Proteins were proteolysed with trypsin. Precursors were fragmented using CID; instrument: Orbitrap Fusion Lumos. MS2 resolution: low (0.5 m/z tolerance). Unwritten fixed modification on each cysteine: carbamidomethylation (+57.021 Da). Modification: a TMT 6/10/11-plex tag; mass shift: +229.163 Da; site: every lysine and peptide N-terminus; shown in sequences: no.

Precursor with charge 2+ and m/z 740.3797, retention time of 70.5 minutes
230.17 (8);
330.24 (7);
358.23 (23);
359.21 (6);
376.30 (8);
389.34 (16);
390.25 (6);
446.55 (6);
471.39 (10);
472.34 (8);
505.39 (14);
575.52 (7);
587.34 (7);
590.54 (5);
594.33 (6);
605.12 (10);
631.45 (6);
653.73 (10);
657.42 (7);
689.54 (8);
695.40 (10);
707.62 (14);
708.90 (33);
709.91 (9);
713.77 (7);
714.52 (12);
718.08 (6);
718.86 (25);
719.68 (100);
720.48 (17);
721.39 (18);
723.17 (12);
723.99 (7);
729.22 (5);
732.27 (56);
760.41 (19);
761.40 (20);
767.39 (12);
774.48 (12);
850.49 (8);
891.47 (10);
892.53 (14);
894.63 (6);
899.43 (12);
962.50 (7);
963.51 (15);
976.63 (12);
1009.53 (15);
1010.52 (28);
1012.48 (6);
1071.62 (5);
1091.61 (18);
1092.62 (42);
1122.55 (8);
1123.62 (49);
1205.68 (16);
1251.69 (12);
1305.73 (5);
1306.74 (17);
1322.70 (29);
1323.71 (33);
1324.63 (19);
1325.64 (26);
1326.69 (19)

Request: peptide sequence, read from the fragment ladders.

Precursor m/z 740.3797, charge 2+, neutral mass 1478.745 Da.

y ladder, starting at 19.018 for water plus a proton, read from the C-terminus:
y? 389.34: +370.32 = a gap, not read here
y? 720.48: +331.14 = a gap, not read here
y? 1009.53: +289.05 = a gap, perhaps C(+57.02) + E
y? 1122.55: +113.02 = L/I
From the final y ion to the full peptide (MH+): 357.20 = Q with the terminal +229.16

Stepping through the b ions from the N-terminus, beginning from a proton (1.007):
b1 358.23: +357.22 = Q with the terminal +229.16
b2 471.39: +113.16 = L/I
b3 631.45: +160.06 = C(+57.02)
b4 760.41: +128.96 = E
b5 891.47: +131.06 = M
b6 962.50: +71.03 = A
b7 1091.61: +129.11 = E
b9 1305.73: +214.12 = a gap, perhaps D + V, or L/I + T
From the last b ion to the whole peptide (MH+, less water): 156.01 = R

Combined: QLCEMAE[214.12]R. These steps give only the mass of each gap. Read L as L or I.

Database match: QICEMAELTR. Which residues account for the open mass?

214.12 = LT (calculated 214.132)
Total: 1478.742 Da calculated, 1478.745 Da from the precursor.

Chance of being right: 0.99
Labelled peaks: y3 at 389.34, y6 at 720.48, y8 at 1009.53, y8++ at 505.39, y9 at 1122.55, b1 at 358.23, b2 at 471.39, b3 at 631.45, b4 at 760.41, b5 at 891.47, b6 at 962.50, b7 at 1091.61, b9 at 1305.73, a1 at 330.24, prec-NH3++ at 732.27, b1 M+1 at 359.21